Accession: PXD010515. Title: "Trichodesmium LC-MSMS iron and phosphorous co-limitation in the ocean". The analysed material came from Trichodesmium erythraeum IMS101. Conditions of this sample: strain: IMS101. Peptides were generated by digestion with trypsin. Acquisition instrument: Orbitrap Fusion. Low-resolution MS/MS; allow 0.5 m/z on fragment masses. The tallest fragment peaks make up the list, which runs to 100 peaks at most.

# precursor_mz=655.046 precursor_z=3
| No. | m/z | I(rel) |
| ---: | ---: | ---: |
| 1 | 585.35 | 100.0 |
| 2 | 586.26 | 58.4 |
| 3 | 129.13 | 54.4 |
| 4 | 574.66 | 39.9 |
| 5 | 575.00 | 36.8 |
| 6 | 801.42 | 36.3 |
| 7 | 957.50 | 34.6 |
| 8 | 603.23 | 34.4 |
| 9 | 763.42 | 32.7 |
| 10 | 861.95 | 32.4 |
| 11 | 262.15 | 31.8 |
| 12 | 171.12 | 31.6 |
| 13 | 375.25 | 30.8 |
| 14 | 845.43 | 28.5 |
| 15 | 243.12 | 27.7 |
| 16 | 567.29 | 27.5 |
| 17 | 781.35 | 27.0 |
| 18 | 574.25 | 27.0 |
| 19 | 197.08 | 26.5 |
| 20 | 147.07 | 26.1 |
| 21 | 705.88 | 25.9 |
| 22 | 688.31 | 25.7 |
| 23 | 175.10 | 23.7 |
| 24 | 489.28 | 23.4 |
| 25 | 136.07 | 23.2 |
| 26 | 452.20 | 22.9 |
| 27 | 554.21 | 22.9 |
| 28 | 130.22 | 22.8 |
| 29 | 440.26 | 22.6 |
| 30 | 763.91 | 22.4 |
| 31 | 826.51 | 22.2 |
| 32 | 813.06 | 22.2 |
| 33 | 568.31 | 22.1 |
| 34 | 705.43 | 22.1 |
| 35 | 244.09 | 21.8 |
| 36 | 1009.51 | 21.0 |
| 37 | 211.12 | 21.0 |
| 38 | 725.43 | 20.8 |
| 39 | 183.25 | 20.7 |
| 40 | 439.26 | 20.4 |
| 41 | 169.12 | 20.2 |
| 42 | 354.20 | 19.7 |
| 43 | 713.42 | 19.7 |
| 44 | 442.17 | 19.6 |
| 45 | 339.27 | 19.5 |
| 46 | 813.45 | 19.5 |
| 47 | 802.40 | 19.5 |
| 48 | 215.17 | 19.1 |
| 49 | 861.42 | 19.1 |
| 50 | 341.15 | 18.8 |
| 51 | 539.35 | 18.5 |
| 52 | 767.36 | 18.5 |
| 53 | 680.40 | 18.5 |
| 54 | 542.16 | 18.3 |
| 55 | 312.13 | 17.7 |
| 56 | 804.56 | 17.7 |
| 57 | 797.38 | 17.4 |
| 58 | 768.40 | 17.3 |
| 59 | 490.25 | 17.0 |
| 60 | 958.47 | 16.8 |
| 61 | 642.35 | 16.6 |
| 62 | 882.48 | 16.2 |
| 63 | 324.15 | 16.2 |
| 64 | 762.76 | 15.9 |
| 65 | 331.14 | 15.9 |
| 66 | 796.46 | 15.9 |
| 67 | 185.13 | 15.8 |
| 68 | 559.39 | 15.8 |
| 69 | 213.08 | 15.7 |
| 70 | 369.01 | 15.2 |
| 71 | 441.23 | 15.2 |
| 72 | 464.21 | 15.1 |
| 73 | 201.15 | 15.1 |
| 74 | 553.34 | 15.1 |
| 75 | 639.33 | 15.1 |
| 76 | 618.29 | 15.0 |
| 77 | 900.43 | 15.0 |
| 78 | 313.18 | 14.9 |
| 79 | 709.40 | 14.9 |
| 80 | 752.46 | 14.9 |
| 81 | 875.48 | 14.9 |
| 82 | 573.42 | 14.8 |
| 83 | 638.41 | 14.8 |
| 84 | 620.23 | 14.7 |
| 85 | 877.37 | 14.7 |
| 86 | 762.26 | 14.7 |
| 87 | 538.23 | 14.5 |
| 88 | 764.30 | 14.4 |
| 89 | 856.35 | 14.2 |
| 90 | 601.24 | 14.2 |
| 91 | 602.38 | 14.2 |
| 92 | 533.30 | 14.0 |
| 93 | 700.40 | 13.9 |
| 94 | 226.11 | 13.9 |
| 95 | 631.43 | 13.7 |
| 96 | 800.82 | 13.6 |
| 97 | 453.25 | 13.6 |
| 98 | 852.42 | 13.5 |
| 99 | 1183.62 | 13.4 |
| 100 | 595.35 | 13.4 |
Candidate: AGNPVDKVVEQLKPLLDK [99%]
Mods: none
Monoisotopic mass: 1962.1150 Da
Bond coverage: 11 of 17
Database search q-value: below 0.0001
Species: Trichodesmium erythraeum
Measured neutral mass: 1962.116 Da
Residues whose order the peaks leave open: A1-N3, P4-V5, K7-V8, V9-E10, P14-L15
Labelled peaks: 147.07 y1; 262.15 y2; 375.25 y3; 585.35 y5; 713.42 y6; 826.51 y7; 705.43 y12++; 574.66 y15+++; 243.12 b3; 439.26 b5; 554.21 b6; 781.35 b8; 1009.51 b10; 226.11 b3-NH3; 215.17 a3; 312.13 a4; 129.13 b2 or y1-H2O; 763.42 y13++ or b8-H2O